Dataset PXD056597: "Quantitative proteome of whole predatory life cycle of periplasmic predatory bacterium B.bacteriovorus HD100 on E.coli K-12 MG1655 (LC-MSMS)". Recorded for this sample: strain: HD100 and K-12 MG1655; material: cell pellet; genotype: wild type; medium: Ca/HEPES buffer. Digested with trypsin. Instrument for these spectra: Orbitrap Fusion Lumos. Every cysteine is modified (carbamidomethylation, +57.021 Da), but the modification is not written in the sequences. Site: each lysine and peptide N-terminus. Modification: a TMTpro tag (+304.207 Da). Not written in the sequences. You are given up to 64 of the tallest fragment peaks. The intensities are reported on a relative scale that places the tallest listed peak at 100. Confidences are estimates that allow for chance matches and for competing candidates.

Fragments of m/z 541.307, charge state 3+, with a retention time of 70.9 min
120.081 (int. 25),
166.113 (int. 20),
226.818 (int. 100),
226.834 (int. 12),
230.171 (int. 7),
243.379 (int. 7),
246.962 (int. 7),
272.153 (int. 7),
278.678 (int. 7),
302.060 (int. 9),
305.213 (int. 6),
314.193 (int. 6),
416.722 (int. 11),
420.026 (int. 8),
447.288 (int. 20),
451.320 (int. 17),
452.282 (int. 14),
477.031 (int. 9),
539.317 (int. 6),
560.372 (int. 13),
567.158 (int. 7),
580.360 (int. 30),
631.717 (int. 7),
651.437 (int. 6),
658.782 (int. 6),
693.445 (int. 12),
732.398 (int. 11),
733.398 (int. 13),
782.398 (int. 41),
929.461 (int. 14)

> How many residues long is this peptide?
Residues: 8.

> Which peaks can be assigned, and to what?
{"imm F": 120.081, "cleaved tag": 305.213, "y1": 451.320, "b1": 452.282, "b2": 539.317, "y2": 580.360, "y3": 693.445, "b4": 782.398, "b5": 929.461}

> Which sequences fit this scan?
FSQDFIEK
Confidence: confident, 99%
Close rivals: n/a

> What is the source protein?
DNA primase (dnaG, Q6MR58), residues 3 to 10.

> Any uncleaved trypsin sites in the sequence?
None.

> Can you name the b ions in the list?
b1, b2, b4 and b5.